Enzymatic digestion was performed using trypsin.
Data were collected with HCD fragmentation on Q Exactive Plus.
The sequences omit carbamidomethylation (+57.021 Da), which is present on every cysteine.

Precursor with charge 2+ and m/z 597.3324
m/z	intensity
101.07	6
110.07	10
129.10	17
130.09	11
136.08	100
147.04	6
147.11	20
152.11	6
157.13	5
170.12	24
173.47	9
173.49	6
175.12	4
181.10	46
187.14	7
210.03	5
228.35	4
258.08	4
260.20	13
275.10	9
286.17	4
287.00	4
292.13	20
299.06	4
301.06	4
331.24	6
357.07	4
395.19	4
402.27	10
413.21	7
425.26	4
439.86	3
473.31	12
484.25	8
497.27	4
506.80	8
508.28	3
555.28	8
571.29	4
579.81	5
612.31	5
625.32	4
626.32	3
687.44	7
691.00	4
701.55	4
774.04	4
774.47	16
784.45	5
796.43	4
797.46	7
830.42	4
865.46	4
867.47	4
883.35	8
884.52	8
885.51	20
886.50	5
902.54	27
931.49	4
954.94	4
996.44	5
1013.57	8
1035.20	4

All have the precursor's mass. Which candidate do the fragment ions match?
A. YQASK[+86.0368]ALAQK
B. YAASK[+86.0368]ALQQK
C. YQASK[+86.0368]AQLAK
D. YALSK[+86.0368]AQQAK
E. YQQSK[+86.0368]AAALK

E. Matching b and y ions: 3 for A, 1 for B, 4 for C, 1 for D and 9 for E.

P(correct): 0.90
Peak identities: immonium Y at 136.08, y8 at 902.54, y8-NH3 at 885.51, b2 at 292.13, y1 at 147.11, y1-H2O at 129.10, y7 at 774.47, y2 at 260.20, y5 at 473.31, y1-NH3 at 130.09, y4 at 402.27, b2-NH3 at 275.10, y9-NH3 at 1013.57, y9-H2O++ at 506.80, y8-H2O at 884.52, y6 at 687.44, y3 at 331.24, immonium Q at 101.07, int K[+86.0368]A at 286.17